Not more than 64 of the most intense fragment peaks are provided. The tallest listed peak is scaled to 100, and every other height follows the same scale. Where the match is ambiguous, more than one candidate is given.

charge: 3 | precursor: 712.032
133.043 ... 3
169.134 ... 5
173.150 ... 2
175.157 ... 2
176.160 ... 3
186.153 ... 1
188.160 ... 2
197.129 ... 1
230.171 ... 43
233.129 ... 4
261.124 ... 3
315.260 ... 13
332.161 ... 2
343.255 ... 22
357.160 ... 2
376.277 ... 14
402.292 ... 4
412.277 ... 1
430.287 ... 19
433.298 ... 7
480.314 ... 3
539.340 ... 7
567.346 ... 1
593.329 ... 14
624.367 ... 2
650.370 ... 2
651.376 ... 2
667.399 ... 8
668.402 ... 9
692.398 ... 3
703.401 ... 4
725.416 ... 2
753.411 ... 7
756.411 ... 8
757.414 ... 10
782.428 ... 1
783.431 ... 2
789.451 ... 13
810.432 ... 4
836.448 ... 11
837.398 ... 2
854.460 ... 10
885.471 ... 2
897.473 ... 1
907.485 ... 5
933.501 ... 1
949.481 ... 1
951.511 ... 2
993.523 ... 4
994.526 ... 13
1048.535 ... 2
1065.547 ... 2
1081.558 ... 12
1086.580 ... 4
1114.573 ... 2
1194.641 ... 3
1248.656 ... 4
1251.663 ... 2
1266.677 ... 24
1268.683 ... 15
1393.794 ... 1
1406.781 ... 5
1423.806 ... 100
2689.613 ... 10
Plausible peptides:
1. [TMT6plex]-IHSGETPYAC[Carbamidomethyl]PVC[Carbamidomethyl]GK[TMT6plex] - 99%
PTMs: a TMT 6/10/11-plex tag on the N-terminus, carbamidomethylation on C10, carbamidomethylation on C13 and a TMT 6/10/11-plex tag on K15
Observed mass: 2133.074 Da
Order not shown by the fragments: none
Fragment assignments:
* 133.043 = immonium C(cam)
* 230.171 = whole tag
* 315.260 = a1
* 332.161 = internal-PYA
* 343.255 = b1
* 357.160 = internal-C[Carbamidomethyl]PV
* 376.277 = y1
* 433.298 = y2
* 480.314 = b2
* 567.346 = b3
* 593.329 = y3
* 624.367 = b4
* 692.398 = y4
* 725.416 = a5
* 753.411 = b5
* 789.451 = y5
* 836.448 = b6-H2O
* 854.460 = b6
* 933.501 = b7-H2O
* 949.481 = y6
* 951.511 = b7
* 1086.580 = a8
* 1114.573 = b8

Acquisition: The sample originates from Homo sapiens. Sample conditions: strain: iPSC line with NKX2-1 GFP and SFTPC tdTomato reporters; material: iPSC-derived alveolar epithelial type 2 cells; genotype: doxycycline-inducible KRAS G12D in AAVS1; extract: whole proteome; tmt mix: doxycycline vs vehicle. The proteins were cleaved with trypsin. Mass spectrometer: Q Exactive HF-X. The software merged each recognised isotope cluster into one peak at charge 1.